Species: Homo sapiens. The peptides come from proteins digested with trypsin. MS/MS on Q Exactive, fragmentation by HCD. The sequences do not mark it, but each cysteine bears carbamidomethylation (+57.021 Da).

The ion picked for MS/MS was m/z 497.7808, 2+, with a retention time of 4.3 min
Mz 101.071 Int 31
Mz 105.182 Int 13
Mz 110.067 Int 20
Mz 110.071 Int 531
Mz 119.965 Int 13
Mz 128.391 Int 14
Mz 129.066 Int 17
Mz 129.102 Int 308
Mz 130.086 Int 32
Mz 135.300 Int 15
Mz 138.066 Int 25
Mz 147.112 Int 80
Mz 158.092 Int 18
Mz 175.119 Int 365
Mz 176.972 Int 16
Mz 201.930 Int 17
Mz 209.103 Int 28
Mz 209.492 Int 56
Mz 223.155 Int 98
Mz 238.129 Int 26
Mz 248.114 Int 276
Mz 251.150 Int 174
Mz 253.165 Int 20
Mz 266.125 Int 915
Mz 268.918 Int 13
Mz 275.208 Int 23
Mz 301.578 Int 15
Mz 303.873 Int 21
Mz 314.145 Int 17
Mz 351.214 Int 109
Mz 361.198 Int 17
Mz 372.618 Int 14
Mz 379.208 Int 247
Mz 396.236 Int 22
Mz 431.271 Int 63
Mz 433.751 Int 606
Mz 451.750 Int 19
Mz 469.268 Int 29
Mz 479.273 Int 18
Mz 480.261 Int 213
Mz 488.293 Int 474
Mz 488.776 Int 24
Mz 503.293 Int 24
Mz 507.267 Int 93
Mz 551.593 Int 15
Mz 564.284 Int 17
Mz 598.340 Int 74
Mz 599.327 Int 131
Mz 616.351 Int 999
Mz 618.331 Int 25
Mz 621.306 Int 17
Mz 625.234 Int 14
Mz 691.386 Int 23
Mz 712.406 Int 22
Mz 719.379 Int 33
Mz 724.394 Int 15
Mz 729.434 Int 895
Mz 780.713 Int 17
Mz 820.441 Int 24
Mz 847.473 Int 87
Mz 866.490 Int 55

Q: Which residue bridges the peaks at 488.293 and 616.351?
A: Spacing 128.058 -> glutamine (Q), residue mass 128.059.

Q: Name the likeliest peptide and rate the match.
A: GAHLQGGAKR (99%)

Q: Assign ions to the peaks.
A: a(2) (101.07); H immonium (110.07); b(2) (129.07); y(1)-NH3 (158.09); y(1) (175.12); internal-AH (209.10); internal-HL-CO (223.16); a(3) (238.13); b(3)-H2O (248.11); internal-HL (251.15); b(3) (266.13); internal-QGGA (314.15); a(4) (351.21); b(4)-H2O (361.20); b(4) (379.21); y(4) (431.27); y(8)^2+ (433.75); y(9)^2+ (469.27); a(5) (479.27); y(5) (488.29); precursor-H2O^2+ (488.78); b(5) (507.27); b(6) (564.28); y(6)-NH3 (599.33); y(6) (616.35); b(7) (621.31); y(7)-NH3 (712.41); y(7) (729.43); b(9) (820.44); y(8) (866.49)

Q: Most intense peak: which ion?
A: The peak at m/z 616.351 is y(6): the last 6 residues (QGGAKR), charge 1+.

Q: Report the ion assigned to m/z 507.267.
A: The signal at m/z 507.267 corresponds to b(5), namely the first 5 residues (GAHLQ), charge 1+.

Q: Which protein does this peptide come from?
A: Glyceraldehyde-3-phosphate dehydrogenase (GAPDH, P04406), residues 109 to 118.